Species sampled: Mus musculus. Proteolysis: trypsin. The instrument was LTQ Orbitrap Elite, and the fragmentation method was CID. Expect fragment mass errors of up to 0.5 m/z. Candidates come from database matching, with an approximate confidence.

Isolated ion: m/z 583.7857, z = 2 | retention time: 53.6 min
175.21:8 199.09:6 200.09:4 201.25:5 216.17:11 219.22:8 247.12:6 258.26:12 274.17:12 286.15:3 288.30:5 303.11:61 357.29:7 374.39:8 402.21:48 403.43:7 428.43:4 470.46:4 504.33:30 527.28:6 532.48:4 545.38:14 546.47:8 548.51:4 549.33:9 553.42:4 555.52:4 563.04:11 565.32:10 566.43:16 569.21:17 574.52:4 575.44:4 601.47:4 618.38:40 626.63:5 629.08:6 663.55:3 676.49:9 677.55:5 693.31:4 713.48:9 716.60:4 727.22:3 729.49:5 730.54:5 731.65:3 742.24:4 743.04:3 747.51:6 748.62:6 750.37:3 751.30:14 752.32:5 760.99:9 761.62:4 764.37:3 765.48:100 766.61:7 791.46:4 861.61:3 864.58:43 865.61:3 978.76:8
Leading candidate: [Carbamidomethyl]-MNVFNTEVR
Assignment confidence: likely, 65%
Alternatives: M[Carbamidomethyl]NVFNTEVR (unlikely, 20%)
Taxon: Mus musculus
Labelled peaks (top candidate):
| m/z | ion |
|---|---|
| 765.48 | y6 |
| 303.11 | b2 |
| 402.21 | b3 |
| 864.58 | y7 |
| 618.38 | y5 |
| 504.33 | y4 |
| 274.17 | y2 |
| 549.33 | b4 |
| 175.21 | y1 |
| 978.76 | y8 |
| 374.39 | a3 or y6-H2O²⁺ |
| 766.61 | y6+i |
| 286.15 | b2-NH3 |
| 764.37 | b6 |
| 865.61 | y7+i |